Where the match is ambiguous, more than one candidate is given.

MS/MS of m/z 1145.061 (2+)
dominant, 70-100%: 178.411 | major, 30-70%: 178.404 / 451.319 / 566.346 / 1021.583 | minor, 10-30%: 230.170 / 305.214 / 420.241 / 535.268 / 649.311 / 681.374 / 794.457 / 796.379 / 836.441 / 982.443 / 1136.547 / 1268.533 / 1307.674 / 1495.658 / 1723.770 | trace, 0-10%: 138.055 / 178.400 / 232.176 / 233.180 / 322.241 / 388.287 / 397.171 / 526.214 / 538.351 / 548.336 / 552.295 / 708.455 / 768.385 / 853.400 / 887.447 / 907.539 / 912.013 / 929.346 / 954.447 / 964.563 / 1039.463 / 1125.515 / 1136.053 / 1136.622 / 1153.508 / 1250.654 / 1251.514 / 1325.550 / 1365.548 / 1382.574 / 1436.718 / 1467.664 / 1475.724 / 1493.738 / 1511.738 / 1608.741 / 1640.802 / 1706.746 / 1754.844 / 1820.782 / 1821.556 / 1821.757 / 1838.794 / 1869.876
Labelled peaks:
intact tag	305.214
b1	420.241
y1	451.319
b2	535.268
y2-H2O	548.336
y2	566.346
b3	649.311
y3	681.374
a4	768.385
y4	794.457
b4	796.379
b5	853.400
y5	907.539
a6	954.447
y6	964.563
b6	982.443
y7	1021.583
b7	1039.463
a8	1125.515
precursor-H2O++	1136.053
precursor-NH3++	1136.547
b8	1153.508
y9	1250.654
b9-NH3	1251.514
b9	1268.533
y10	1307.674
b10	1325.550
b11-NH3	1365.548
b11	1382.574
y11	1436.718
a12	1467.664
y12-H2O	1475.724
y12	1493.738
b12	1495.658
b13	1608.741
y13	1640.802
b14-NH3	1706.746
b14	1723.770
y14	1754.844
b15-H2O	1820.782
b15-NH3	1821.757
b15	1838.794
y15	1869.876
First choice: (tmtpro)-DDNFGEGNDGGILDDK(tmtpro)
Estimated confidence: firm, 99%
Modifications: a TMTpro tag on the N-terminus and a TMTpro tag on K16 | Molecular formula: C84[13C]14H151N21[15N]4O37 | Calculated monoisotopic mass: 2288.1054 Da | Explained intensity: 65% | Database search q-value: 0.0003 | Protein: Double-strand-break repair protein rad21 homolog (RAD21, O60216) | Location: 217-232 | Observed mass: 2288.107 Da

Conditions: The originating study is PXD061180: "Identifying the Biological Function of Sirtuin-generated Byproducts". Taxon: Homo sapiens. Sample conditions: strain: HCT116; material: cell lysate; extract: soluble fraction after 48-58 °C heat gradient; multiplexed treatments: water control, O-acetyl-ADP-ribose, ADP-ribose, nicotinamide, NAD, AMP (1 mM each). The proteins were cleaved with trypsin. Acquisition details: instrument Orbitrap Fusion Lumos, fragmentation HCD.